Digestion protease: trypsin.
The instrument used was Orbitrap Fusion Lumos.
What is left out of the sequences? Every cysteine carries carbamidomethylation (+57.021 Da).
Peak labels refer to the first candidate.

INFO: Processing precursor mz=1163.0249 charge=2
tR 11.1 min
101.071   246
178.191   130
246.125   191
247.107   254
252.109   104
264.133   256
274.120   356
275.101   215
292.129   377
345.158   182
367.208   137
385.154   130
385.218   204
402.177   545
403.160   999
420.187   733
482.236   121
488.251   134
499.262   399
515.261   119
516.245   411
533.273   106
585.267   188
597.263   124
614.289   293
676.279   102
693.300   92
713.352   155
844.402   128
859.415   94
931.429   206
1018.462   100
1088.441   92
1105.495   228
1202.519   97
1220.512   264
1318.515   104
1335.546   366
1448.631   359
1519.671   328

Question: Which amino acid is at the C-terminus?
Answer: Lysine, i.e. K.

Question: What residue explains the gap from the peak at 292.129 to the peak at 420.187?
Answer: Here the gap is 128.058, a match for glutamine (Q) with its residue mass of 128.059.

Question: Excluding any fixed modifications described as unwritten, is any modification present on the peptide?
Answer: No, there is none to report.

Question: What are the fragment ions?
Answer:
385.218  y3
499.262  y4
614.289  y5
713.352  y6
844.402  y7
931.429  y8
1018.462  y9
1105.495  y10
1220.512  y11
1335.546  y12
1448.631  y13
1519.671  y14
292.129  b2
420.187  b3
533.273  b4
693.300  b5
367.208  y3-18
482.236  y4-17
597.263  y5-17
1202.519  y11-18
1318.515  y12-17
274.120  b2-18
275.101  b2-17
402.177  b3-18
403.160  b3-17
515.261  b4-18
516.245  b4-17
676.279  b5-17
859.415  b7-18
101.071  a1
264.133  a2
252.109  int. NH
345.158  int. CLA

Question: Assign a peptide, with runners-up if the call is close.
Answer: QYQICLAIDDSSSMVDNHTK, probability 99%

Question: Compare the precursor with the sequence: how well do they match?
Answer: Referenced to the computed m/z of 1163.0279, the error is -2.6 ppm.

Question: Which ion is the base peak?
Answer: m/z 403.160 is identified as b3-17, representing the first 3 residues (QYQ), charge 1+ after loss of ammonia.

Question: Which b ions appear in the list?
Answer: b2, b3, b4 and b5.

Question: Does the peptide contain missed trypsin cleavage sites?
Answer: Missed sites: 0.